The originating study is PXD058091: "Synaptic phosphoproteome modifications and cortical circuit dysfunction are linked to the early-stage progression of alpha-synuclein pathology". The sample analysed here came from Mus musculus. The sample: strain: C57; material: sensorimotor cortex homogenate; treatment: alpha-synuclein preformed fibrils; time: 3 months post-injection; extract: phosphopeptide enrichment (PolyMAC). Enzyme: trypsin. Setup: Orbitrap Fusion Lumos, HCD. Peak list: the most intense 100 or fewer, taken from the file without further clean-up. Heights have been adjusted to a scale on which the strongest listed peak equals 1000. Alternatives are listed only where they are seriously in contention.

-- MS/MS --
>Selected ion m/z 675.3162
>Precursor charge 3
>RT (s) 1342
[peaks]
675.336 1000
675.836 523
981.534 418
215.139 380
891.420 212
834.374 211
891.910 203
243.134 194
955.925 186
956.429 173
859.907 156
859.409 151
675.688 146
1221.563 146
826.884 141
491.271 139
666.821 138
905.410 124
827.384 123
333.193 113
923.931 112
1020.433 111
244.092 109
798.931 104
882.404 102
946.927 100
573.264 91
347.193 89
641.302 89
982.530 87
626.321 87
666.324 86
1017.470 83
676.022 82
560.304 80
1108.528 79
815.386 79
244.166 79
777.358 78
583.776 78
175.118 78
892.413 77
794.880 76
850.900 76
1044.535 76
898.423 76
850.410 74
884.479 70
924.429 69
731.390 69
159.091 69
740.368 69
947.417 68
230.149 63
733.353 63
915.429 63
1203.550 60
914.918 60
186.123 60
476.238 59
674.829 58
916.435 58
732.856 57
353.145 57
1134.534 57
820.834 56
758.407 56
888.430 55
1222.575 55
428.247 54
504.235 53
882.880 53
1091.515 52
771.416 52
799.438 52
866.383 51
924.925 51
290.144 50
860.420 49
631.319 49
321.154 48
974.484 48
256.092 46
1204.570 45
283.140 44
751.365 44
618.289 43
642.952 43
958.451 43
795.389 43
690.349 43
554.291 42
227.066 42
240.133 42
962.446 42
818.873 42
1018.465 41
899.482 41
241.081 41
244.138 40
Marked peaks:
  215.14 a2
  891.42 y15 2+
  243.13 b2
  955.93 y16 2+
  956.43 y16 2+ iso1
  859.91 y15-CH4SO 2+ iso1
  859.41 y15-CH4SO 2+
  826.88 y14 2+
  666.82 y11-NH3 2+
  827.38 y14 2+ iso1
  923.93 y16-CH4SO 2+
  882.40 y15-H2O 2+
  946.93 y16-H2O 2+
  347.19 y3
  666.32 y11-H2O 2+
  1108.53 y9
  794.88 y14-CH4SO 2+
  1044.54 y9-CH4SO
  924.43 y16-CH4SO 2+ iso1
  947.42 y16-NH3 2+
  733.35 y6-H2O
  476.24 y4
  732.86 y12 2+
  882.88 y15-NH3 2+
  1091.52 y9-NH3
  866.38 y7
  924.93 y16-CH4SO 2+ iso2
  1204.57 y10-NH3
  751.37 y6
  244.14 b2 iso1
Match: IEEGMDQINKDM[+15.9949]KEAEK
Conf.: 0.99
Mods: oxidation on M12; Chemical formula: C82H138N22O33S2; Mass error: +1.5 ppm; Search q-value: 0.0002; Source protein: Synaptosomal-associated protein 25 (Snap25, P60879); Taxon: Mus musculus; Neutral mass: 2022.927 Da; Residues the ladder does not order: G4-M5, D6-I8, N9-K10, M12-K13, A15-K17
Probably mixed in: DSQDAGGFGPEDR (2+), giving y1 175.12, y2 290.14, y5 573.26, y7 777.36, y8 834.37, y9 905.41, y10 1020.43